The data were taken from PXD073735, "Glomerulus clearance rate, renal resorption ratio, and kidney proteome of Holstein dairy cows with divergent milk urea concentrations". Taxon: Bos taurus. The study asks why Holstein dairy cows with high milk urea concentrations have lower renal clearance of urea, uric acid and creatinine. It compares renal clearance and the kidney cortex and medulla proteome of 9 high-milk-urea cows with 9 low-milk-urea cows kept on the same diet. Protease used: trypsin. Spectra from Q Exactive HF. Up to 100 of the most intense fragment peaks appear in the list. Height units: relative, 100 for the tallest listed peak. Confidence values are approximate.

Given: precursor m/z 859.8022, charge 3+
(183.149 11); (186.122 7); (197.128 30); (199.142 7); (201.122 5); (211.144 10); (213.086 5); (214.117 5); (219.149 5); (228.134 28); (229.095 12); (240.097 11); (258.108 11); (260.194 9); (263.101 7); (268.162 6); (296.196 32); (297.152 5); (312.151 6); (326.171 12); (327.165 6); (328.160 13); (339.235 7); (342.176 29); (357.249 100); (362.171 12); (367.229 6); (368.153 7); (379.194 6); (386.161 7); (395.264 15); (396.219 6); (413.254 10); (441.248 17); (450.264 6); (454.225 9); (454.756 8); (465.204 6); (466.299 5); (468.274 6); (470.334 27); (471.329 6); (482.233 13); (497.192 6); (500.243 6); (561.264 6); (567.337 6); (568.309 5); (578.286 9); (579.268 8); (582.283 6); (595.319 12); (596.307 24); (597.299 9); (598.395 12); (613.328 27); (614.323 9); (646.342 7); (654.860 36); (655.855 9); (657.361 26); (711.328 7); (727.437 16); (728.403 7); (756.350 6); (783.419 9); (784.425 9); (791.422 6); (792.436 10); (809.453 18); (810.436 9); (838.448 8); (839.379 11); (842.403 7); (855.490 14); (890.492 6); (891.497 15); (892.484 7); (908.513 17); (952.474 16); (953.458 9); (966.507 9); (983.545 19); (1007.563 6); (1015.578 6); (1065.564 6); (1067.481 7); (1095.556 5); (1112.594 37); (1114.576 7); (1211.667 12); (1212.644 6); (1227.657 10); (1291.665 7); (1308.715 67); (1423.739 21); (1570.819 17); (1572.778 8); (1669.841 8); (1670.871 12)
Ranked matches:
1. INNVTAPVVVFDPVEQQEQLPLK 99%
Chemical formula: C117H189N29O36; Share of listed intensity explained: 67%; Protein match: Solute carrier family 22 member 4 (SLC22A4, E1BEU0); Protein positions: 303-325; Order taken from the database: I1-N2, T5-A6, P7-V8, L22-K23
Fragment ions: 183.15 -> int(LP-28), 186.12 -> int(NV-28), 197.13 -> int(PV), 199.14 -> int(VV), 201.12 -> int(VT), 211.14 -> int(LP), 213.09 -> int(DP), 214.12 -> int(NV), 228.13 -> b_2, 229.10 -> int(NN), 240.10 -> int(EQ-18), 258.11 -> int(EQ), 260.19 -> y_2, 263.10 -> int(FD), 296.20 -> int(PVV), 326.17 -> int(PVE), 328.16 -> int(NNV), 342.18 -> b_3, 357.25 -> y_3, 362.17 -> int(VFD), 395.26 -> int(PVVV), 441.25 -> b_4, 470.33 -> y_4, 595.32 -> b_6-18, 596.31 -> b_6-17, 598.40 -> y_5, 613.33 -> b_6, 646.34 -> y_11-17^2, 654.86 -> y_11^2, 657.36 -> int(PVVVFD), 711.33 -> int(PVEQQE), 727.44 -> y_6, 792.44 -> b_8-17, 809.45 -> b_8, 855.49 -> y_7, 891.50 -> b_9-17, 908.51 -> b_9, 983.55 -> y_8, 1095.56 -> y_9-17, 1112.59 -> y_9, 1211.67 -> y_10, 1308.72 -> y_11, 1423.74 -> y_12, 1570.82 -> y_13